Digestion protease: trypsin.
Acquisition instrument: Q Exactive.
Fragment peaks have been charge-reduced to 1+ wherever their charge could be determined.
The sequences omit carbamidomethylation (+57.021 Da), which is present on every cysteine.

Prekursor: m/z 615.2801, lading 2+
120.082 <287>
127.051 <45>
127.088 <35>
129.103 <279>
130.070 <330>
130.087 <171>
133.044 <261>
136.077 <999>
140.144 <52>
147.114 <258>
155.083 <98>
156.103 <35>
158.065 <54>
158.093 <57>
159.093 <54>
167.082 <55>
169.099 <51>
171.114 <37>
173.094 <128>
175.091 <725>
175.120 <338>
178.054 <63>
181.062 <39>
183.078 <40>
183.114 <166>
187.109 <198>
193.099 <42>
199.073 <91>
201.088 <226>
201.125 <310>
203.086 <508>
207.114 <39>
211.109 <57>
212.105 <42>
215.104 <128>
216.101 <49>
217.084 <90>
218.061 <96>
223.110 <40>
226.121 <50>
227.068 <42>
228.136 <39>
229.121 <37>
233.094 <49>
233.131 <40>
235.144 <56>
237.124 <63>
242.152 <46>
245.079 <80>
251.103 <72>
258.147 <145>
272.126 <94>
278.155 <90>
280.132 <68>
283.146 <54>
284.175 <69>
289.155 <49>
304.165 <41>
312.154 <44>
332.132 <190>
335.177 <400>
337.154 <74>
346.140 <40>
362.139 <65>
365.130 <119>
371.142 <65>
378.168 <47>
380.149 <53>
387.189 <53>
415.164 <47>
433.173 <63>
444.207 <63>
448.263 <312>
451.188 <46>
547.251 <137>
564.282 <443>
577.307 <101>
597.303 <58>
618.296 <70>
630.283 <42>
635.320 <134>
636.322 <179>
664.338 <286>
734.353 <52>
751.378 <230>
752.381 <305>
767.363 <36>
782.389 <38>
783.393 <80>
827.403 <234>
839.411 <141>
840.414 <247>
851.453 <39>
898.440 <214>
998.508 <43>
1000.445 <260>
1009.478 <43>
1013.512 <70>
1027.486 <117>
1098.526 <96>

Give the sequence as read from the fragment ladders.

The precursor sits at m/z 615.2801 with charge 2+, so the neutral mass is 1228.546 Da.

y fragments, read from the C-terminus, starting with one water and one proton (19.018):
y1 147.114: +128.096 = K
y2 278.155: +131.041 = M
y3 335.177: +57.022 = G
y4 448.263: +113.086 = L/I
y5 577.307: +129.044 = E
y6 664.338: +87.031 = S
y7 827.403: +163.065 = Y
y8 898.440: +71.037 = A
y9 1027.486: +129.046 = E
y10 1098.526: +71.040 = A
From: last y ion; to: whole peptide (MH+); difference: 131.03 = M

b ions read from the N-terminal end; the starting point is a proton (1.007):
b2 203.086: +202.079 = a gap that fits A + M, or D + S, or T + T (order open)
b3 332.132: +129.046 = E

MAEAYSEIGMK matches; calculated mass 1228.547 Da. Note that the steps do not separate L from I.

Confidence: 0.99
Fragment ions: 136.077 imm(Y) | 175.091 a2+ | 203.086 b2+ | 335.177 y3+ | 448.263 y4+ | 664.338 y6+ | 129.103 y1-H2O+ | 147.114 y1+ | 827.403 y7+ | 898.440 y8+ | 332.132 b3+ | 130.087 y1-NH3+ | 1027.486 y9+ | 577.307 y5+ | 1098.526 y10+ | 272.126 internal AEA | 278.155 y2+ | 362.139 internal YSE-H2O | 380.149 internal YSE | 387.189 internal SEIG | 289.155 y5++ | 451.188 internal EAYS | 1009.478 y9-H2O+